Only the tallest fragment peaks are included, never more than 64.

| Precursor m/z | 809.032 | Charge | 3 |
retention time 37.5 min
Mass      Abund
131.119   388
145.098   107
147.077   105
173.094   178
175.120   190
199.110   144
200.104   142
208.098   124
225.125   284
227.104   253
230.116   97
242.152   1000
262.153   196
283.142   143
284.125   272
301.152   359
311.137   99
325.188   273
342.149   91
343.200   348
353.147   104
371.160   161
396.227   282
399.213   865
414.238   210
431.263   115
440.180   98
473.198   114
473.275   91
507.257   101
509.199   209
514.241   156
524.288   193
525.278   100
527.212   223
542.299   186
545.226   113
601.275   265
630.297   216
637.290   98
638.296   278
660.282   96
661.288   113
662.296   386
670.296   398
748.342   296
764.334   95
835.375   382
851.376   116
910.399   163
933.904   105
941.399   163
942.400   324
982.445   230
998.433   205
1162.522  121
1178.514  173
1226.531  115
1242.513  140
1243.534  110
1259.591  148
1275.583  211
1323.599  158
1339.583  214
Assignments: internal-TA-CO 145.098, internal-TA 173.094, y1 175.120, internal-PE-CO 199.110, internal-AQ 200.104, b2-NH3 225.125, internal-PE 227.104, internal-QT 230.116, b2 242.152, y2 262.153, internal-QTA-H2O 283.142, internal-PEG 284.125, internal-QTA 301.152, b3-H2O 325.188, b3 343.200, internal-PEGS 371.160, b4-H2O 396.227, y3 399.213, b4 414.238, y4 514.241, b5-H2O 524.288, b5 542.299, internal-PEGSSS 545.226, y5 601.275, y11-CH4SO++ 638.296, y11-H2O++ 661.288, y11++ 670.296, y6 748.342, y7 835.375, y17-CH4SO++ 910.399, y17++ 942.400, y8 982.445, y10 1226.531, y11-CH4SO 1275.583, y11 1339.583
Plausible peptides:
  LQTAQPEGSSSP[Oxidation]PM[Oxidation]FSFSDHSR (weak)
  LQTAQP[Oxidation]EGSSSPPM[Oxidation]FSFSDHSR (very weak)
  LQTAQPEGSSSPP[Oxidation]M[Oxidation]FSFSDHSR (very weak)
  LQTAQPEGSSSP[Oxidation]P[Oxidation]MFSFSDHSR (very weak)
The peaks do not settle the modification site.
Observed mass: 2424.074 Da

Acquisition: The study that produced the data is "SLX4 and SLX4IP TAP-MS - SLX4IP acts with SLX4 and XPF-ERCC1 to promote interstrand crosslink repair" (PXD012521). Organism of origin: Homo sapiens. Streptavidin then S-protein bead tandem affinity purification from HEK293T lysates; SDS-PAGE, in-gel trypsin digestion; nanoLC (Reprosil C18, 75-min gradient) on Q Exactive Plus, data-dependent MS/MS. Digestion was done with trypsin. Fragment ions were generated by HCD.